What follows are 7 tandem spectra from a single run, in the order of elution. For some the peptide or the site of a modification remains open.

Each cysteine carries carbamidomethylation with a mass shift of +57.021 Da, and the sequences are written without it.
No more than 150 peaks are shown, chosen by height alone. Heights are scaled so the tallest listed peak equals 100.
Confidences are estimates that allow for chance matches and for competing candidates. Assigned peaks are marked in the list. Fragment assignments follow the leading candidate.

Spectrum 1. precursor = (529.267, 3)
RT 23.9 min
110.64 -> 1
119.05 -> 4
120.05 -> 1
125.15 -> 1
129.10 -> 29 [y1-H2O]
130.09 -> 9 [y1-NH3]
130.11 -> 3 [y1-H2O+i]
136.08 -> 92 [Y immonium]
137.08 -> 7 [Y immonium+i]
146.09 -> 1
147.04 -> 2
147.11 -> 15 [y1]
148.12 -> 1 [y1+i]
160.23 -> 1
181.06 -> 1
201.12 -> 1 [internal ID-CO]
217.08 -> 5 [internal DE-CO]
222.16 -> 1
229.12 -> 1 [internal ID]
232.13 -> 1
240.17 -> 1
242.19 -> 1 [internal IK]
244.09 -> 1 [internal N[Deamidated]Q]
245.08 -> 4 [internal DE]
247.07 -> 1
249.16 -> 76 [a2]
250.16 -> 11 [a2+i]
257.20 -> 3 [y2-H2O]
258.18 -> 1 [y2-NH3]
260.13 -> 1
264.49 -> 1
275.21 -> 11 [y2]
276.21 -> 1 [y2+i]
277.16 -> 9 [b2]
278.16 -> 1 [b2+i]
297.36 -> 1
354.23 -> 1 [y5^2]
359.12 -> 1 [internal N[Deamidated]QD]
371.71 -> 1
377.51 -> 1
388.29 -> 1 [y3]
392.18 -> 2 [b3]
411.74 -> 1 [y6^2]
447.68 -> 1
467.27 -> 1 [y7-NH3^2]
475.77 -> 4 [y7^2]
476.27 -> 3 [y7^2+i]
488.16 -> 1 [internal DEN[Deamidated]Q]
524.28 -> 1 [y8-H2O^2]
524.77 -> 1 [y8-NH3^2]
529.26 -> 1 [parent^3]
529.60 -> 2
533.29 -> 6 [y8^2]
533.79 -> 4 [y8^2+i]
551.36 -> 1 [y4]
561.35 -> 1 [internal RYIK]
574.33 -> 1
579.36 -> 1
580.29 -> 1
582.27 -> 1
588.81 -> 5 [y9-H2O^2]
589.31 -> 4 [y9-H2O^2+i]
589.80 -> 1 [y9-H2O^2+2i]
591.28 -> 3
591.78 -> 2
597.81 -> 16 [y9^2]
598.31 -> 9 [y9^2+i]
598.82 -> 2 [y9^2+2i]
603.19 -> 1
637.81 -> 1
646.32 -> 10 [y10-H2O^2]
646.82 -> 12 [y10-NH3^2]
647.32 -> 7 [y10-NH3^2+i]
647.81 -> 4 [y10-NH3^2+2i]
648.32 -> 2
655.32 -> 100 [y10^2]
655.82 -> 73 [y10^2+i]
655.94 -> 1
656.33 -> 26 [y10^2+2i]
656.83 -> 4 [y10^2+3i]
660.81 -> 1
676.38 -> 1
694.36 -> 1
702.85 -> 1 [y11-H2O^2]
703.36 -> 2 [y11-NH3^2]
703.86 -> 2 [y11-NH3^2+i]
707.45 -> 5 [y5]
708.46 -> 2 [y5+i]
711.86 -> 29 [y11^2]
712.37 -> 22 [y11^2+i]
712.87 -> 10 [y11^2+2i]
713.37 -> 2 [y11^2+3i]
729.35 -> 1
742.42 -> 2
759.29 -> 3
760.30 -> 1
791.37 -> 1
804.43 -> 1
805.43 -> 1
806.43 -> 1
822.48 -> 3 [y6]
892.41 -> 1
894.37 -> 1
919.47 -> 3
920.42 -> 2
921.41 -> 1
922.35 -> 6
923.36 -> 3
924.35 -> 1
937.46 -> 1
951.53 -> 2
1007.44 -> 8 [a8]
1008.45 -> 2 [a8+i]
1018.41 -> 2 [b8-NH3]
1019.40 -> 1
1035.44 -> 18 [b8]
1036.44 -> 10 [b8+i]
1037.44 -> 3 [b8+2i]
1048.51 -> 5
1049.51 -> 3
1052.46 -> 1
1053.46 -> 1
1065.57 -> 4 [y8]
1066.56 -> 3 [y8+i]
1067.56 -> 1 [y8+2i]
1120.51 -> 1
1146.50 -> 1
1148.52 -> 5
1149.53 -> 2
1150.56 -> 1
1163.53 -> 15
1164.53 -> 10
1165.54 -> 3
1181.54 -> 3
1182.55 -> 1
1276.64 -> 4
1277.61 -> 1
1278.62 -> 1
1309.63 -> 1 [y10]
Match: YIDEN[Deamidated]QDRYIKK
Certainty: about even, 60%
Other contenders: YIDENQ[Deamidated]DRYIKK (less likely, 35%)

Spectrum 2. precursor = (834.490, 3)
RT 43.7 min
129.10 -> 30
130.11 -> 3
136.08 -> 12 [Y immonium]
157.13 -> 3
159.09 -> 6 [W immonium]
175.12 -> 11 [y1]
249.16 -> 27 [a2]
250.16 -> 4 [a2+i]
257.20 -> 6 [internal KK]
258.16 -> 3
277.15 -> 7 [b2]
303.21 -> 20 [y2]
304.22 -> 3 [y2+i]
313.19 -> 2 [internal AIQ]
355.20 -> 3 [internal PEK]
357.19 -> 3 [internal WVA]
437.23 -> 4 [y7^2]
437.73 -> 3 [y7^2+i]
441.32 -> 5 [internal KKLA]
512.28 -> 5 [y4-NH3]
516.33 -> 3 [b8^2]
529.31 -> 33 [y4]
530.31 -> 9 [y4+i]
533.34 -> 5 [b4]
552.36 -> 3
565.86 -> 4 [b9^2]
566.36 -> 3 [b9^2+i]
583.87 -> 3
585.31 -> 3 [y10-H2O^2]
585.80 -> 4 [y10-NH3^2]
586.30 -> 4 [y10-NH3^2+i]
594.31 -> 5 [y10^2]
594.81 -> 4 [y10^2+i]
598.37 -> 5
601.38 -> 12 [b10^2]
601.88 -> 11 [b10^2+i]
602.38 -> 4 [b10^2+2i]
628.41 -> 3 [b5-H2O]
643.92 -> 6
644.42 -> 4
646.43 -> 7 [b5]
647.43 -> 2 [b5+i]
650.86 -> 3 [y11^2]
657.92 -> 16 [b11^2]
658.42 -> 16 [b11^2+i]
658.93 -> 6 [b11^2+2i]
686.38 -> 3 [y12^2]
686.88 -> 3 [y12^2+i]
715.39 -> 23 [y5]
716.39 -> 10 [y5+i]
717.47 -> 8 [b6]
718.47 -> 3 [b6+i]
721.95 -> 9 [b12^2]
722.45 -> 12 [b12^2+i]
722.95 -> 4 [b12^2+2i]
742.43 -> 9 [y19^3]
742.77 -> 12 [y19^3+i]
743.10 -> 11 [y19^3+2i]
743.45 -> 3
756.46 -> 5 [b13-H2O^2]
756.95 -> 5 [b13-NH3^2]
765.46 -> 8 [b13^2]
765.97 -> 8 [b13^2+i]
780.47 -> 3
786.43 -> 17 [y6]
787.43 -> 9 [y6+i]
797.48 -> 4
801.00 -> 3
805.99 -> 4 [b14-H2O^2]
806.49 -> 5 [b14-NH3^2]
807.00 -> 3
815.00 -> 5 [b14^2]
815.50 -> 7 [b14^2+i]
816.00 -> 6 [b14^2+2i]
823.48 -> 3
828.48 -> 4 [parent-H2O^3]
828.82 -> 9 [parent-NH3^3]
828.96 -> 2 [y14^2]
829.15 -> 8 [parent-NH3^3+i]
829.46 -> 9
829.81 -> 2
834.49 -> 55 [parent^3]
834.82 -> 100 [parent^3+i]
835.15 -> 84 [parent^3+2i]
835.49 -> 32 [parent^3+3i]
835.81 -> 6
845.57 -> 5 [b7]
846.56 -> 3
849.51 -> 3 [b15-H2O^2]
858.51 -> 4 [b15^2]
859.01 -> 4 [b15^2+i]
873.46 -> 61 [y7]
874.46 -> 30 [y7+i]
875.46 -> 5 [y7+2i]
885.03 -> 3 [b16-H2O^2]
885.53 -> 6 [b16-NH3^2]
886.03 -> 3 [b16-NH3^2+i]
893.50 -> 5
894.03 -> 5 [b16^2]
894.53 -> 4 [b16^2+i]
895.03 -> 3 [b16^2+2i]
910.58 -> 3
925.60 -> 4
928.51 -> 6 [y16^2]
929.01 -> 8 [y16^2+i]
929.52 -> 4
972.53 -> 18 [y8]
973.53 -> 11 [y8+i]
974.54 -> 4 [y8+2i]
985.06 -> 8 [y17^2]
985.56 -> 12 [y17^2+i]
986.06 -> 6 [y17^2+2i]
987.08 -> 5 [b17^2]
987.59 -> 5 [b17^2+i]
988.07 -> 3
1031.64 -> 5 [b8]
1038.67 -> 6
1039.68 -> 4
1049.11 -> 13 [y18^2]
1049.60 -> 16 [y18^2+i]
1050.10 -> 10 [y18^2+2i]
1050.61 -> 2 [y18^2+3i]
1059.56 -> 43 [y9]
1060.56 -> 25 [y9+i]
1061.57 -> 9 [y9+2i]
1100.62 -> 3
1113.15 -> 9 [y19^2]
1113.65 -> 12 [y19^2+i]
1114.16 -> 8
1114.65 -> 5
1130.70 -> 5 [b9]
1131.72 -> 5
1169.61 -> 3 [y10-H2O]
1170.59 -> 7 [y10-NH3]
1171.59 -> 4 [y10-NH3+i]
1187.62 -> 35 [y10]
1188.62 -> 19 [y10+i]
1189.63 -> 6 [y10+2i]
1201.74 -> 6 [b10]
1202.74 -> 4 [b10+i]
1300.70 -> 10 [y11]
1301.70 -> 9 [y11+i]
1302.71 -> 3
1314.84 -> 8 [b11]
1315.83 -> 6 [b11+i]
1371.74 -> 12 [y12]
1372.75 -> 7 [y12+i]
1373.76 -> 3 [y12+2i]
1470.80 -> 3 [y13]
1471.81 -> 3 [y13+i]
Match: YIKKLAKWVAIQSVSAWPEKR
Certainty: highly likely, 90%
Other contenders: nothing close
Order not shown by the fragments: Y1-I2, P18-E19

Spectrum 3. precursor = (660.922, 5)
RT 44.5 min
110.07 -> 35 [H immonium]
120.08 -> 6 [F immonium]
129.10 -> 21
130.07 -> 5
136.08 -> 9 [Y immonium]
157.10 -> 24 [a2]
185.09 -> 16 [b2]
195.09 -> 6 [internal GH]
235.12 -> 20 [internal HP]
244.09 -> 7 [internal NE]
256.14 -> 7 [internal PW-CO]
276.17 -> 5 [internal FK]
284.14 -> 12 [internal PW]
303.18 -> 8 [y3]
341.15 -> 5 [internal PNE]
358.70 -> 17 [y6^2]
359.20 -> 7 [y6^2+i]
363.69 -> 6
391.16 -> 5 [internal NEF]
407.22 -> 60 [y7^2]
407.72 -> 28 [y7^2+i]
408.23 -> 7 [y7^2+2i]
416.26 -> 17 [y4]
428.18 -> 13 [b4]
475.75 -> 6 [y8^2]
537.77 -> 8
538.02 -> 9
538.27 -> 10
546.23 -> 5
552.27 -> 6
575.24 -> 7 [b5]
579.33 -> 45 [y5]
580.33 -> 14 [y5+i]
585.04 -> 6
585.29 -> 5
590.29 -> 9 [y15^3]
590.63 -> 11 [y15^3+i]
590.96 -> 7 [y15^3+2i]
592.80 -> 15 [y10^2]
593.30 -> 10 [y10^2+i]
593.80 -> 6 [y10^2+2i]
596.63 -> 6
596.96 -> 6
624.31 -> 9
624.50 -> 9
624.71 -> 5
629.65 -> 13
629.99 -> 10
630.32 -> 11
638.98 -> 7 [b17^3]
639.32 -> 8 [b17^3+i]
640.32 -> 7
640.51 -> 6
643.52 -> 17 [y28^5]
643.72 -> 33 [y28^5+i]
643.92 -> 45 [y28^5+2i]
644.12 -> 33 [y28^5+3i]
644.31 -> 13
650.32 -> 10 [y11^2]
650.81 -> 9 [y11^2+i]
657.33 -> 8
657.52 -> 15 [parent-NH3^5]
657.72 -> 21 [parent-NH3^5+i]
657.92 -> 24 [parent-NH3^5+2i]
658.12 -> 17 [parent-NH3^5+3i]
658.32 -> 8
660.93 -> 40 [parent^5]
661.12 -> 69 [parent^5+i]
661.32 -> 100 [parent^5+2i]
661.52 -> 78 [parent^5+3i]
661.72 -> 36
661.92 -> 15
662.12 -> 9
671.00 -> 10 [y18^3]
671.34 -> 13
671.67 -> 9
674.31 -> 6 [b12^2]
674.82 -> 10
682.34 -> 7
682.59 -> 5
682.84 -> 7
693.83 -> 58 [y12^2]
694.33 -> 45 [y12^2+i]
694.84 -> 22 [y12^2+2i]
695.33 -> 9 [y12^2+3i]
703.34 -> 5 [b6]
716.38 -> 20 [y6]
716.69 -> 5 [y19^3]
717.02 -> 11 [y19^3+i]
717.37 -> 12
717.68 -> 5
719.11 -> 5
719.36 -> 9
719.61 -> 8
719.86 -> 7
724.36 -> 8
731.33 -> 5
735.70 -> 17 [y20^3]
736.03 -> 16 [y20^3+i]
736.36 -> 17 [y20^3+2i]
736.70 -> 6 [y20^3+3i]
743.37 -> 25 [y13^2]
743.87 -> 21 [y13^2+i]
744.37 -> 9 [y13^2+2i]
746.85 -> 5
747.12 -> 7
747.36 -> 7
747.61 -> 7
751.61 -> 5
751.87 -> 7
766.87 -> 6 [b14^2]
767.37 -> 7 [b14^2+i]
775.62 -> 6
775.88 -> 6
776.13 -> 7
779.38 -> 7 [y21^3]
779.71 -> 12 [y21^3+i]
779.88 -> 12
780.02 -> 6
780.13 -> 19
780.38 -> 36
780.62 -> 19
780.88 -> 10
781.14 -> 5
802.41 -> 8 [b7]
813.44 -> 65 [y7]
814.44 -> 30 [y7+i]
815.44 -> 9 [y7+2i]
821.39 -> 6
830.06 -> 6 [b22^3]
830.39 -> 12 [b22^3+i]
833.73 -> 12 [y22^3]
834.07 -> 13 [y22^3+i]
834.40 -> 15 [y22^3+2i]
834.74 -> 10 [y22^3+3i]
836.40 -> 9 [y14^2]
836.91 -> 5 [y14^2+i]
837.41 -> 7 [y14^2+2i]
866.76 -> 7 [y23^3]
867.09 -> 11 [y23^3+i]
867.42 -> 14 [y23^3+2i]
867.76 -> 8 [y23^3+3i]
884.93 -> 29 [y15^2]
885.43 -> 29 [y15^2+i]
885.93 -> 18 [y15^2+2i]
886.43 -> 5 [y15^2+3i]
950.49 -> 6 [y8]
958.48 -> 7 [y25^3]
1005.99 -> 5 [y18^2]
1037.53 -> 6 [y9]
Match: SPNEFKVYMGHGGKPWVSDFSHPHYLAGR
Certainty: almost certain, 99%
Other contenders: nothing close
Order not shown by the fragments: N3-E4, G13-K14, A27-R29

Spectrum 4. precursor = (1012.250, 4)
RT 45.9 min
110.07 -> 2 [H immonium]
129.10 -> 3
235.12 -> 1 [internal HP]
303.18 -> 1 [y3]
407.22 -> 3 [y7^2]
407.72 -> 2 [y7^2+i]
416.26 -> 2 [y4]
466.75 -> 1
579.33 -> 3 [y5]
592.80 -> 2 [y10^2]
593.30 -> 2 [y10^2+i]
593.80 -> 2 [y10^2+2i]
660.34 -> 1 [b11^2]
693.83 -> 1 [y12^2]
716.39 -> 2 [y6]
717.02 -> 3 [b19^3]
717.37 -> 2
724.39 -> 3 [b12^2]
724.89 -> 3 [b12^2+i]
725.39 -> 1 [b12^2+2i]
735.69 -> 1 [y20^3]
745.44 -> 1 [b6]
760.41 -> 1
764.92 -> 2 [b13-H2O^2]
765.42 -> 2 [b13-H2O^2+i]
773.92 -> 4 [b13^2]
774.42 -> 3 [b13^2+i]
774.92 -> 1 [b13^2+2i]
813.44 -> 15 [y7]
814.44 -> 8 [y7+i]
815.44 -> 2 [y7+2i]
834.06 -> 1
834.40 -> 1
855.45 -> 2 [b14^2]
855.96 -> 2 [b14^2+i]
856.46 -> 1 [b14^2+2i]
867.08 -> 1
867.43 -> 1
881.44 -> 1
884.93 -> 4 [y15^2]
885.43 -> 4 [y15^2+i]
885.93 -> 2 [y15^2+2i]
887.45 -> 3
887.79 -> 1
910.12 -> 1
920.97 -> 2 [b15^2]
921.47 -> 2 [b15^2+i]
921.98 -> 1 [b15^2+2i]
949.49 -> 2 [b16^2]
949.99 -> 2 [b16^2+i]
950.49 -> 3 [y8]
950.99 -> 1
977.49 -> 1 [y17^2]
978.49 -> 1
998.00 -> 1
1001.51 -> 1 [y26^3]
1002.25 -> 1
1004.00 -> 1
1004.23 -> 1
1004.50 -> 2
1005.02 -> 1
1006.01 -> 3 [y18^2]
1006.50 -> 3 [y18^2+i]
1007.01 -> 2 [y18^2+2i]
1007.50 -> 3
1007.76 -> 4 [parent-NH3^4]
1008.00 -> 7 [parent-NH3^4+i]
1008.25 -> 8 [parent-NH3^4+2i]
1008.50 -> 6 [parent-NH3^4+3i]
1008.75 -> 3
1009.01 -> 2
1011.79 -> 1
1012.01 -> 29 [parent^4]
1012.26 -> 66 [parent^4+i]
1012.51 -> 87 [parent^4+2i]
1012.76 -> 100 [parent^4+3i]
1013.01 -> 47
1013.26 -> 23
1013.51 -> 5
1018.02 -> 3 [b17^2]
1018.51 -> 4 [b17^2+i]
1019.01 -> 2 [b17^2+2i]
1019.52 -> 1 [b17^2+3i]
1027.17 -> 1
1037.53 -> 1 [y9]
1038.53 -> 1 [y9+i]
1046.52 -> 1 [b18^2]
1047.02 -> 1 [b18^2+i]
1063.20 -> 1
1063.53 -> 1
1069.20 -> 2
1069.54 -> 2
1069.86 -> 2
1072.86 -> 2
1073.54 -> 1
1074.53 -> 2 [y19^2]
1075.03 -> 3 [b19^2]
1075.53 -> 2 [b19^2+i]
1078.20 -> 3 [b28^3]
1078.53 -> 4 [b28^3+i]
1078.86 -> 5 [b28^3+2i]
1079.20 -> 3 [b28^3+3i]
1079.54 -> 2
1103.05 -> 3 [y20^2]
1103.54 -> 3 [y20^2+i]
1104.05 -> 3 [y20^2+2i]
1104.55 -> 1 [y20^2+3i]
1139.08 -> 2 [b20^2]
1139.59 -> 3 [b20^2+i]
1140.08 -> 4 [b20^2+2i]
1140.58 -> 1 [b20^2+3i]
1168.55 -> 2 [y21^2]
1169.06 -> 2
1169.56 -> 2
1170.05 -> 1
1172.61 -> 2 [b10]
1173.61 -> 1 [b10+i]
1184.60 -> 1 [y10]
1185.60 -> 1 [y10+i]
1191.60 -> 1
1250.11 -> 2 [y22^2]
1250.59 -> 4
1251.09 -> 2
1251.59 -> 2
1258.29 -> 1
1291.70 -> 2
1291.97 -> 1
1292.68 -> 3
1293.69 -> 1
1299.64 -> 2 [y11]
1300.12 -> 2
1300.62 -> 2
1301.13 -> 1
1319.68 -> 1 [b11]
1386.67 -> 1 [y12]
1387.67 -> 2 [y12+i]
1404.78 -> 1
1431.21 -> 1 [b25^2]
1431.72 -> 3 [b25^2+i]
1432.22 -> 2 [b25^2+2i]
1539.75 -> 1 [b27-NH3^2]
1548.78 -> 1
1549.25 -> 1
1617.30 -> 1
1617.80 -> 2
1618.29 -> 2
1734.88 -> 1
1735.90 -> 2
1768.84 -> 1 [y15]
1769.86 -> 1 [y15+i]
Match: KFAELRSPNEFKVYMGHGGKPWVSDFSHPHYLAGR as its M+1 isotope
Certainty: highly likely, 90%
Other contenders: nothing close
Order not shown by the fragments: K1-R6, S7-N9, P21-V23, A33-R35

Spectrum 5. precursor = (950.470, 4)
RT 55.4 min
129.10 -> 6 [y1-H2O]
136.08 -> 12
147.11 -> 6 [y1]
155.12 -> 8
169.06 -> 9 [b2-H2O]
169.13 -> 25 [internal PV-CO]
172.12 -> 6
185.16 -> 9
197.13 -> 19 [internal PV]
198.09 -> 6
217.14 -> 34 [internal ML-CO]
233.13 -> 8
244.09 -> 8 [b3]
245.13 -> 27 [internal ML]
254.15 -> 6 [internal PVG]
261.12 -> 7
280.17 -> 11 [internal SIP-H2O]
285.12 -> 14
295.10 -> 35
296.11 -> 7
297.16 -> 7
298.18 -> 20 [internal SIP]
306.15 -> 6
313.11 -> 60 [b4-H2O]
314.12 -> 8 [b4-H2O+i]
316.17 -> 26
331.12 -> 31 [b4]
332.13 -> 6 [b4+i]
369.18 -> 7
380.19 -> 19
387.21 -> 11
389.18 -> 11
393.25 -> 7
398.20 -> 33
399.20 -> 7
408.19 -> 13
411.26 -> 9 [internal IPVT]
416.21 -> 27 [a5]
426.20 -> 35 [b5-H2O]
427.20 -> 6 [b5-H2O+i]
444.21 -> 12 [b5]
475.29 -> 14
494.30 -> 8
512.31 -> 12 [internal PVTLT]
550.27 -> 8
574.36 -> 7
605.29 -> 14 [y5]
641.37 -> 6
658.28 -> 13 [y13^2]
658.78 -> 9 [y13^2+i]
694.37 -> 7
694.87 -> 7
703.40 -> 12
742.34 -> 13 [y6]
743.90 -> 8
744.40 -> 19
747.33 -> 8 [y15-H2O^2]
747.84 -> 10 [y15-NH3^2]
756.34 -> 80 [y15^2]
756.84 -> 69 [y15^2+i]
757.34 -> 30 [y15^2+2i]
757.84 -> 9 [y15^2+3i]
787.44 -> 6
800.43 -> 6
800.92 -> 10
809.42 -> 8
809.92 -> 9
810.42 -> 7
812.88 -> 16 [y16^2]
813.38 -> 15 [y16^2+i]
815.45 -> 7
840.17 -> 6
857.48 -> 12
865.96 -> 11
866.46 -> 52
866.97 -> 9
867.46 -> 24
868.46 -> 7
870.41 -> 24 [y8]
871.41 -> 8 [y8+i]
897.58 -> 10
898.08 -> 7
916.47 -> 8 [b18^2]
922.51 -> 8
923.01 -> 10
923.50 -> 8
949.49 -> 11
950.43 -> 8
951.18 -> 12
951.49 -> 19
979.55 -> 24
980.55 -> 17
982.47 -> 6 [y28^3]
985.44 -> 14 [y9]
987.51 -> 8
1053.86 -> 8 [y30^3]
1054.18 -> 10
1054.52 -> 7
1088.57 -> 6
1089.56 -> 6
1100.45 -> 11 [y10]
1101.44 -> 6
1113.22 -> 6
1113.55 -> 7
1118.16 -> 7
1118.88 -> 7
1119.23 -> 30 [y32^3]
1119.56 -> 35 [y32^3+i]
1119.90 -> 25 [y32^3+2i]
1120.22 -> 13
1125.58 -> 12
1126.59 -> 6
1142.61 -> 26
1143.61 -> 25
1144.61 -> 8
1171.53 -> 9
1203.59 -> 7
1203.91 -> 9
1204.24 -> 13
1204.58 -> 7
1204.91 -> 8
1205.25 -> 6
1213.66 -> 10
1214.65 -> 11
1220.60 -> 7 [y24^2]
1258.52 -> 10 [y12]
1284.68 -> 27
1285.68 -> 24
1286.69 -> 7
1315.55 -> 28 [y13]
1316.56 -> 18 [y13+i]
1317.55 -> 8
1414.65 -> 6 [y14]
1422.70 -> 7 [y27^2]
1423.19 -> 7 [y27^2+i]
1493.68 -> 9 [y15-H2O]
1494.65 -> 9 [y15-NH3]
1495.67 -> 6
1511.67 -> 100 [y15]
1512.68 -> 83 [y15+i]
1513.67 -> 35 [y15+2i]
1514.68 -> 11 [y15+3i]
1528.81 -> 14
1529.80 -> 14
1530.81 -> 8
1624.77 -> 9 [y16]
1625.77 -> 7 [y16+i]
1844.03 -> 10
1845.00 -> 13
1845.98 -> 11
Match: EGGSIPVTLTFQEATGKN[Deamidated]VMLLPVGSADDGAHSQNEK
Certainty: more likely than not, 70%
Other contenders: EGGSIPVTLTFQ[Deamidated]EATGKNVMLLPVGSADDGAHSQNEK (less likely, 15%); EGGSIPVTLTFQEATGKNVMLLPVGSADDGAHSQNEK as its M+1 isotope (less likely, 15%)

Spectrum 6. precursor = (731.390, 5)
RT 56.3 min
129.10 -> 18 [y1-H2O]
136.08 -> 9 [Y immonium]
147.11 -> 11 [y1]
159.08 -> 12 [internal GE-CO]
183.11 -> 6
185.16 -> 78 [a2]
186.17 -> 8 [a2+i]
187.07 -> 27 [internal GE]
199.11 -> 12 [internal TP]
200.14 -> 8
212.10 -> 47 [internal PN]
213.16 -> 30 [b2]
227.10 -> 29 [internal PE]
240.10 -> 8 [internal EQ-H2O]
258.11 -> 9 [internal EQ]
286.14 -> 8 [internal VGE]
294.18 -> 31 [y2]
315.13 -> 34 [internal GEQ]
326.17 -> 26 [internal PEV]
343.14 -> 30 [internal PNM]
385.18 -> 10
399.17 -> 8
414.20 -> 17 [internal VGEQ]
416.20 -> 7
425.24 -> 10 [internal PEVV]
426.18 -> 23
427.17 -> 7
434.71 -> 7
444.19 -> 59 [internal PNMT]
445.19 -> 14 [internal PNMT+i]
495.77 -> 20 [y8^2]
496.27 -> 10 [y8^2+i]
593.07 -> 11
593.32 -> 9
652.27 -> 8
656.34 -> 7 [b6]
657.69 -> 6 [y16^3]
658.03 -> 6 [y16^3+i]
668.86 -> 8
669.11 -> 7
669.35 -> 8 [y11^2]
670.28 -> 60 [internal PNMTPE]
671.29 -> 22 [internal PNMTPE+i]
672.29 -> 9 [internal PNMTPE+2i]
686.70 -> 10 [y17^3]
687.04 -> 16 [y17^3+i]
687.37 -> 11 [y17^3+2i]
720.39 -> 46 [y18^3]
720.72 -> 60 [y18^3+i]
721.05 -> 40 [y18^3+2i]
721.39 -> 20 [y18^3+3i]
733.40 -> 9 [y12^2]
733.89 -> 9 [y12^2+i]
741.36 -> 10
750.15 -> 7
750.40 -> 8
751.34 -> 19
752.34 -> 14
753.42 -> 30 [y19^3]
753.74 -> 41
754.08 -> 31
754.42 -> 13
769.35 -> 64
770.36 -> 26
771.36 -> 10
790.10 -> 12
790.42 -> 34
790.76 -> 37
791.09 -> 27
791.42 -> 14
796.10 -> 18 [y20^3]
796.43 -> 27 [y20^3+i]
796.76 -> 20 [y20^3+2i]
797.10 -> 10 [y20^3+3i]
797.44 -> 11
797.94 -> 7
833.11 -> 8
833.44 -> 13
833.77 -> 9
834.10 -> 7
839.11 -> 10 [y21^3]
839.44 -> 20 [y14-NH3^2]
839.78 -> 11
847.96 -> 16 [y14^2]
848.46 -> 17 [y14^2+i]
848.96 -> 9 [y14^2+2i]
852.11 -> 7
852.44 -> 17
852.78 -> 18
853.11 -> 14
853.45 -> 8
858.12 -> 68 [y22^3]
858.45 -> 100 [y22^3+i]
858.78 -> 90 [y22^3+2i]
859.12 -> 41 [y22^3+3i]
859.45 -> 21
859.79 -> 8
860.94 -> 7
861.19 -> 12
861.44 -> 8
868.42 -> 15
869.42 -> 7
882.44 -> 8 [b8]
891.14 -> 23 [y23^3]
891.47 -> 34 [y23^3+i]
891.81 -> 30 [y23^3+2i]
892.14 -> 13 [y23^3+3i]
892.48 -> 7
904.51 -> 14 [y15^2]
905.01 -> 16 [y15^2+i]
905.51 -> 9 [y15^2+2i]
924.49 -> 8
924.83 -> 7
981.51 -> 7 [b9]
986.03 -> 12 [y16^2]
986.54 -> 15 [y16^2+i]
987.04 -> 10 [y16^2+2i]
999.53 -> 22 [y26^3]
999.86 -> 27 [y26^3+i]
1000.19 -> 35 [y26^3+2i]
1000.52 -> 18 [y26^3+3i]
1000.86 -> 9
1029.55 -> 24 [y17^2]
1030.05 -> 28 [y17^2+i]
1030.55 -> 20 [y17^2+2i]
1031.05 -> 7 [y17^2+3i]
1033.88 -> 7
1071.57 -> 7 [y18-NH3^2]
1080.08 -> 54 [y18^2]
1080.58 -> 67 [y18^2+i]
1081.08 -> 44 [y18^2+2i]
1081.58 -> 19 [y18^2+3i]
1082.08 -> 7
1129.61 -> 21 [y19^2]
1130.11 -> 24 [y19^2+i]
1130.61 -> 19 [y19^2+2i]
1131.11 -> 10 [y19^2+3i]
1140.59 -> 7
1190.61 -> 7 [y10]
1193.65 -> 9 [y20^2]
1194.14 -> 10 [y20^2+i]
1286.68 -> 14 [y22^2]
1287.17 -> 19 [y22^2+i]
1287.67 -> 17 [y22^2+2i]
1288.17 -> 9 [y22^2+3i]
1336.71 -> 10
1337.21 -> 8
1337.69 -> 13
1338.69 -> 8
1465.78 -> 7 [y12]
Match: LVPNMTPEVVGEQVTSYLTKKFAELRSPNEFK as its M+1 isotope
Certainty: highly likely, 90%
Other contenders: nothing close
Order not shown by the fragments: L1-V2, P3-T6, P7-E8, T19-K20, A23-E24, L25-E30

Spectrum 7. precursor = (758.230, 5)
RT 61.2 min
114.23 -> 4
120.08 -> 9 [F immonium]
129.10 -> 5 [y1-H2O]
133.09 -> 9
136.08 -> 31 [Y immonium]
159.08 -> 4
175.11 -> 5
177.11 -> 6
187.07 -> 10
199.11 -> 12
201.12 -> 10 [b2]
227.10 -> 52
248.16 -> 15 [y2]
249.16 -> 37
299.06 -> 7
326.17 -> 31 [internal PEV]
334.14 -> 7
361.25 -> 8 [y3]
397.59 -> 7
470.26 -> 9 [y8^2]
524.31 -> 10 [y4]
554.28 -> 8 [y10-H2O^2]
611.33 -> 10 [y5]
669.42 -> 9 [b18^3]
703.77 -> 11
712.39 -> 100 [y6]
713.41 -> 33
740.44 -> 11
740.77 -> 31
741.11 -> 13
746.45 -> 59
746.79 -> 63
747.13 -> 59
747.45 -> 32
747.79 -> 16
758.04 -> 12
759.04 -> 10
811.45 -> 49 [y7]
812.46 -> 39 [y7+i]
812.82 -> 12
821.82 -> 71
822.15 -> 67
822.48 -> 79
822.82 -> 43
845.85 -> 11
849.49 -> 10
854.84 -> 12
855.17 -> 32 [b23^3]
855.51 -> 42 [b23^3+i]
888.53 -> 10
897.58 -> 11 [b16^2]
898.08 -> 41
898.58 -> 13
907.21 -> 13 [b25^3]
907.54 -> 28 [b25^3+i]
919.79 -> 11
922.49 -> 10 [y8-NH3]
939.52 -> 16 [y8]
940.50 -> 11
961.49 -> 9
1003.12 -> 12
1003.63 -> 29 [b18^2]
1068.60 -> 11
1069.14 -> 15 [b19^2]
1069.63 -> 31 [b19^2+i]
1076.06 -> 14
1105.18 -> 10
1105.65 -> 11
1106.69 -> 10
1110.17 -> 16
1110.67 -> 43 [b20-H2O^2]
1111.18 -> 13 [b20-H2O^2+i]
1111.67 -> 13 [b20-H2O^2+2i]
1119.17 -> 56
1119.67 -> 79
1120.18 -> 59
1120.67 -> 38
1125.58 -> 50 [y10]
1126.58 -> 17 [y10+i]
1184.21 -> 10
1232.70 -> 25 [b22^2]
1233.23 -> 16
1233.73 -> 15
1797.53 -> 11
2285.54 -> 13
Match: TVIPRKVVGKFSIRLVPN[Deamidated]MTPEVVGEQVTSYLTK
Certainty: highly likely, 90%
Other contenders: nothing close
Order not shown by the fragments: T1-V2, I3-V16, P17-N18, T20-E22, T33-K34

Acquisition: Organism: Homo sapiens. Protease used: trypsin. Fragmentation by HCD.